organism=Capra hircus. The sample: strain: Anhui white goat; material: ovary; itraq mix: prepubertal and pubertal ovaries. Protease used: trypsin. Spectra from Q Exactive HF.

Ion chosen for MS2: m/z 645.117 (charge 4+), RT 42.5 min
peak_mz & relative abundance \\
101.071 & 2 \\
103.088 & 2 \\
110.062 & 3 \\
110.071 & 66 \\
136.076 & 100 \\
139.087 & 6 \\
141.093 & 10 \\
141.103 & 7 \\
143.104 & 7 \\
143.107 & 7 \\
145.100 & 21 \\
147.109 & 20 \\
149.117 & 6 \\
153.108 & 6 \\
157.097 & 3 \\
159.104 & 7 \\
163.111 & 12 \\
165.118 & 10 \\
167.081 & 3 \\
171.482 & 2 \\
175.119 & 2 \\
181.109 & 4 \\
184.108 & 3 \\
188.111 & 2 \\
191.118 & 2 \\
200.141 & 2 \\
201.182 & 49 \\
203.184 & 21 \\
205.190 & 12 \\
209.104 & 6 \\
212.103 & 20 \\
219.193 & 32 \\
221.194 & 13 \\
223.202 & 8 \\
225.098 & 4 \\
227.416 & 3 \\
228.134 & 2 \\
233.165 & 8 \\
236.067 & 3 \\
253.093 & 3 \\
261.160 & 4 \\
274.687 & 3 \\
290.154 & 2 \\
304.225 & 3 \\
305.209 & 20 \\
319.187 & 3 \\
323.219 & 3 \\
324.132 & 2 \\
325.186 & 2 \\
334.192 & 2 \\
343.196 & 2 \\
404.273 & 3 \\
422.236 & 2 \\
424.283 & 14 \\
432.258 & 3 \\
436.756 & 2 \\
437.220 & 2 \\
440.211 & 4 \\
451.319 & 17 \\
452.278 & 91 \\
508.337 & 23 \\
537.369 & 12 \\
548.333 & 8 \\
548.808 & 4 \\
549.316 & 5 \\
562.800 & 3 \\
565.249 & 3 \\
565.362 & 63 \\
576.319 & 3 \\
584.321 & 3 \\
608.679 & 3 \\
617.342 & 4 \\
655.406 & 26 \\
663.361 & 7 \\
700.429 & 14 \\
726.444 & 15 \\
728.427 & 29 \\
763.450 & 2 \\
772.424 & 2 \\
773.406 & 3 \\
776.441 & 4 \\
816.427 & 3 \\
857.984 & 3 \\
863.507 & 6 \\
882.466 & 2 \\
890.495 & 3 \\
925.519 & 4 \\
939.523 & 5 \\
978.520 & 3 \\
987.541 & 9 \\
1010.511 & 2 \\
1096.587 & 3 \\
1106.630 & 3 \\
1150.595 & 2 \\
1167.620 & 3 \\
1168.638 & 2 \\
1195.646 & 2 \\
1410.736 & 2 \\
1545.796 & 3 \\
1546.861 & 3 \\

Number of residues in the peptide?
The peptide is 14 residues long.

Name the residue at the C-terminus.
K (lysine).

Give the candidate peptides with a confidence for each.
{"[+304.2054]-FLYPNIDK[+304.2054]DHAFGK[+304.2054]": "99%"}

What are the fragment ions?
451.319 y1, 508.337 y2, 655.406 y3, 726.444 y4, 863.507 y5, 432.258 y5(2+), 978.520 y6, 925.519 y11(2+), 617.342 y11(3+), 452.278 b1, 565.362 b2, 728.427 b3, 939.523 b5, 1167.620 b7, 857.984 b9(2+), 1150.595 b7-17, 424.283 a1, 537.369 a2, 700.429 a3, 181.109 internal HA-28, 184.108 internal PN-28, 200.141 internal NI-28, 209.104 internal HA, 212.103 internal PN, 225.098 internal DH-28, 228.134 internal NI, 253.093 internal DH, 324.132 internal DHA, 325.186 internal PNI, 440.211 internal PNID, 548.333 internal DK[+304.2054], 663.361 internal DK[+304.2054]D, 776.441 internal IDK[+304.2054]D, 987.541 internal PNIDK[+304.2054]D, 110.071 imm(H), 136.076 imm(Y)